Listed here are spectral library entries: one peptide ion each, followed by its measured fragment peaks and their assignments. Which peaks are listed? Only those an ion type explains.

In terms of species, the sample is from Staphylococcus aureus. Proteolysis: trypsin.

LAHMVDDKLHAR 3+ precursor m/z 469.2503
104.053: 153 "imm(M)"; 110.072: 1000 "imm(H)"
157.133: 345 "a2"; 175.119: 558 "y1"
185.129: 170 "b2"; 192.112: 151 "y3 2+"
246.156: 279 "y2"; 248.653: 217 "y4 2+"
312.699: 296 "y5 2+"; 322.187: 489 "b3"
370.214: 455 "y6 2+"; 383.215: 747 "y3"
407.876: 868 "y10 3+"; 431.555: 318 "y11 3+"
477.261: 283 "y8 2+"; 496.298: 649 "y4"
542.781: 596 "y9 2+"; 611.306: 175 "y10 2+"
854.447: 214 "y7"; 953.509: 228 "y8"
Estimated confidence: high

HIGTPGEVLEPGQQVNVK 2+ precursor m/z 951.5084
147.113: 106 "y1"; 223.155: 873 "a2"
246.182: 102 "y2"; 251.150: 822 "b2"
283.140: 80 "internal-PGQ"; 284.124: 44 "internal-PGE"
290.161: 73 "b3-H2O"; 308.171: 111 "b3"
343.198: 66 "y3-NH3"; 360.224: 190 "y3"
381.224: 52 "a4"; 383.194: 54 "internal-PGEV"
391.208: 427 "b4-H2O"; 409.220: 484 "b4"
411.198: 132 "internal-PGQQ"; 459.293: 94 "y4"
510.266: 107 "internal-PGQQV"; 587.351: 87 "y5"
624.309: 107 "internal-PGQQVN"; 692.335: 80 "b7"
722.366: 59 "b14 2+"; 747.400: 61 "y14 2+"
771.904: 36 "b15 2+"; 773.400: 41 "b8-H2O"
791.405: 137 "b8"; 852.456: 108 "y8-NH3"
869.484: 1000 "y8"; 878.455: 47 "b17 2+"
904.485: 145 "b9"; 942.504: 196 "prec-H2O 2+"
943.004: 253 "prec-H2O 2+ 13C"; 980.519: 44 "y9-H2O"
998.528: 147 "y9"; 1015.526: 78 "b10-H2O"
1033.531: 698 "b10"; 1111.607: 137 "y10"
1210.680: 72 "y11"; 1315.660: 92 "b13"
1396.748: 66 "y13"; 1443.725: 97 "b14"
1476.777: 42 "y14-NH3"; 1493.797: 604 "y14"
1542.796: 84 "b15"; 1594.852: 41 "y15"
1633.864: 43 "y16-H2O"; 1651.870: 412 "y16"
1656.843: 45 "b16"
Estimated confidence: high

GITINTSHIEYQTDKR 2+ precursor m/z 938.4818
143.118: 122 "a2"; 171.113: 117 "b2"
175.119: 266 "y1"; 187.144: 59 "internal-IT-CO"
215.139: 38 "internal-IT"; 254.150: 189 "b3-H2O"
272.160: 356 "b3"; 303.214: 1000 "y2"
329.181: 51 "internal-TIN"; 367.233: 93 "b4-H2O"
385.244: 29 "b4"; 418.239: 42 "y3"
519.289: 62 "y4"; 582.325: 25 "b6-H2O"
595.302: 47 "y9 2+"; 638.819: 47 "y10 2+"
647.348: 75 "y5"; 669.353: 32 "b7-H2O"
689.344: 81 "y11 2+"; 737.854: 29 "y12-NH3 2+"
746.362: 140 "y12 2+"; 794.398: 29 "y13-NH3 2+"
796.426: 57 "a8"; 802.906: 121 "y13 2+"
806.418: 69 "b8-H2O"; 810.410: 185 "y6"
824.426: 116 "b8"; 844.922: 55 "y14-NH3 2+"
853.428: 175 "y14 2+"; 920.483: 29 "b9-NH3"
929.475: 157 "prec-H2O 2+"; 929.974: 319 "prec-NH3 2+"
1052.535: 300 "y8"; 1066.548: 108 "b10"
1189.595: 289 "y9"; 1229.619: 45 "b11"
1276.629: 291 "y10"; 1357.681: 33 "b12"
1377.678: 182 "y11"; 1474.705: 52 "y12-NH3"
1491.723: 327 "y12"; 1556.714: 28 "b14-NH3"
1573.749: 201 "b14"; 1701.852: 33 "b15"
1702.844: 43 "b15 13C"
Estimated confidence: high